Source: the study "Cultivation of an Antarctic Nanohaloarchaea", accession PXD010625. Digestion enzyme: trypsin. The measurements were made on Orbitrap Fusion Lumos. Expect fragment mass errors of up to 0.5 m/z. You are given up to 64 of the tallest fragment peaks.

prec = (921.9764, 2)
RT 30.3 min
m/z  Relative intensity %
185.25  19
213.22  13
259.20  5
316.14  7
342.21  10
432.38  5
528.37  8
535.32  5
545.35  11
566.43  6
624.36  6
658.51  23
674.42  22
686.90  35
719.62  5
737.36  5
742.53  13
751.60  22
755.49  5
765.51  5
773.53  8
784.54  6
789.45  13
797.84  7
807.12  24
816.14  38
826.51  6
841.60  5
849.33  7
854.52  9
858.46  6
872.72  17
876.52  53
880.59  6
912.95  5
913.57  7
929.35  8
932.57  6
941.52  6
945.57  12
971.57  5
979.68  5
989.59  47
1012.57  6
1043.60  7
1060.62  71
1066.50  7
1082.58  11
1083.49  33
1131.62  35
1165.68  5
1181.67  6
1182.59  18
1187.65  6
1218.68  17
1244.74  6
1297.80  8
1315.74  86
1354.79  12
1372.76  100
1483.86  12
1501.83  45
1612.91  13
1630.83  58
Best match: VIEEGPSAALSDELREK, probability 99%
Mods: none
Molecular formula: C78H131N21O30
Mass error: +0.6 ppm
Bonds covered: 15 of 16
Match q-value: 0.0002
Ions assigned:
ion	m/z
y3	432.38
y4	545.35
y5	674.42
y6	789.45
y7	876.52
y8	989.59
y9	1060.62
y10	1131.62
y10++	566.43
y11	1218.68
y12	1315.74
y12++	658.51
y13	1372.76
y13++	686.90
y14	1501.83
y14++	751.60
y15	1630.83
y15++	816.14
y16++	872.72
b2	213.22
b3	342.21
b9	854.52
b15++	784.54
y2-NH3	259.20
y7-H2O	858.46
y8-H2O	971.57
y9-NH3	1043.60
y12-H2O	1297.80
y13-H2O	1354.79
y14-H2O	1483.86
y14-H2O++	742.53
y15-H2O	1612.91
y15-H2O++	807.12
b8-H2O	765.51
a2	185.25
a8	755.49
a9	826.51
precursor-H2O++	912.95